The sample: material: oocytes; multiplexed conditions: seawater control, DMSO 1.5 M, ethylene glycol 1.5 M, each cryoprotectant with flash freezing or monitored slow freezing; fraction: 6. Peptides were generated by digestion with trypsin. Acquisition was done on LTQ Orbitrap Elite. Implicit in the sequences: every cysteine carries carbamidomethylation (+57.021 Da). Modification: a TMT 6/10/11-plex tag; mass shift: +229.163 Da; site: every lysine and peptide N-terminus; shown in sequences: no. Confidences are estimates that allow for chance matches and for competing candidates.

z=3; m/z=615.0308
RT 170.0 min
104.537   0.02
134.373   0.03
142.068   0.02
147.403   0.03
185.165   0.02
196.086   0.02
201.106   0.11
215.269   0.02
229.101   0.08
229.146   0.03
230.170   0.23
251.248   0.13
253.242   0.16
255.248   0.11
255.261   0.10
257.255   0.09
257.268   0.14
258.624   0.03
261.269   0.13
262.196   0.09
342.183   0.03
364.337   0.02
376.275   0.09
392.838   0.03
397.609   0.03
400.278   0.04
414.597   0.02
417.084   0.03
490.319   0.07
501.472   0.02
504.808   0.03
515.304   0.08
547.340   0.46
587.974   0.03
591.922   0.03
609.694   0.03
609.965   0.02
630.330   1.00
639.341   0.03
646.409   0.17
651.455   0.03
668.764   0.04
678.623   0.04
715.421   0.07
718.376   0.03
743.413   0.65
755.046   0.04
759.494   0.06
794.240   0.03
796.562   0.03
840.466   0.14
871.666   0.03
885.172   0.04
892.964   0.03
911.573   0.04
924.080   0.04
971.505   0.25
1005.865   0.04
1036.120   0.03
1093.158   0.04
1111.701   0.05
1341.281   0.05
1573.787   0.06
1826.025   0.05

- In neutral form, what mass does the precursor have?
  1842.071 Da, calculated as (m/z − 1.00728) × 3.

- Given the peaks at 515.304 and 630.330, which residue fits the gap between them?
  The distance between the peaks is 115.026, which fits the residue mass of aspartate (D), 115.027.

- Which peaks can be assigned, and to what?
  376.275 is y1; 490.319 is y2; 547.340 is y3; 646.409 is y4; 759.494 is y5; 400.278 is b2; 515.304 is b3; 630.330 is b4; 743.413 is b5; 840.466 is b6; 971.505 is b7; 715.421 is a5; 201.106 is internal PM-CO; 229.101 is internal PM; 342.183 is internal IPM; 230.170 is cleaved tag

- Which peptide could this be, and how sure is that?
  GIDDIPMILVGNK
How sure: confident, 99%

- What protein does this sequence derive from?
  small monomeric GTPase (MGAL_10B043839, A0A8B6DTV1), residues 105 to 117.

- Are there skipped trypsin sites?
  No site was missed.

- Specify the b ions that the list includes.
  b2, b3, b4, b5, b6 and b7.

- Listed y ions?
  y1, y2, y3, y4 and y5.